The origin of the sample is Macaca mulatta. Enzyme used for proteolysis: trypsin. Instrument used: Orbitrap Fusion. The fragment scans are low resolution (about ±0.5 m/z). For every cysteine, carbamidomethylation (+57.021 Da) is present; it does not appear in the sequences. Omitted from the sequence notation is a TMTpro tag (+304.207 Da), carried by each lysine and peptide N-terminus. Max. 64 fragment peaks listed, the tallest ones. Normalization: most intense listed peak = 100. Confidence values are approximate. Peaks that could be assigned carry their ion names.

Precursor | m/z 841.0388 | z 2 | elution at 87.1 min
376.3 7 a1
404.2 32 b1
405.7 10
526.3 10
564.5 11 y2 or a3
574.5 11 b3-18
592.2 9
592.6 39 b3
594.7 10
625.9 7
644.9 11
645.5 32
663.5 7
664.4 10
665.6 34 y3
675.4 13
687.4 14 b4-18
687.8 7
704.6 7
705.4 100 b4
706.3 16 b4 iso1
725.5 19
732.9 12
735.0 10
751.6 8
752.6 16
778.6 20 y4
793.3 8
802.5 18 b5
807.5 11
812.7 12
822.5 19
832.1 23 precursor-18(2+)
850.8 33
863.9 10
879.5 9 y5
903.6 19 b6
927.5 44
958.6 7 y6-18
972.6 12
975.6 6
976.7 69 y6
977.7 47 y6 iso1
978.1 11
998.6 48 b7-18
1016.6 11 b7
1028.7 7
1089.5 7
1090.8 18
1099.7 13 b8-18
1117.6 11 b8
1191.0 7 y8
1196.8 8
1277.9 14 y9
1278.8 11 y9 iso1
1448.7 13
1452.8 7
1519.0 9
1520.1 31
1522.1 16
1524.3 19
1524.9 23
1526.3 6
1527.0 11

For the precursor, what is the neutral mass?
Neutral mass: 1680.063 Da; formula: (m/z − 1.00728) × 2.

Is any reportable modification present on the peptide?
No.

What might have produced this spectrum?
VSTLPTITLK (confident)

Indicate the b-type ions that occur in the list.
b1, b3, b4, b5, b6, b7 and b8.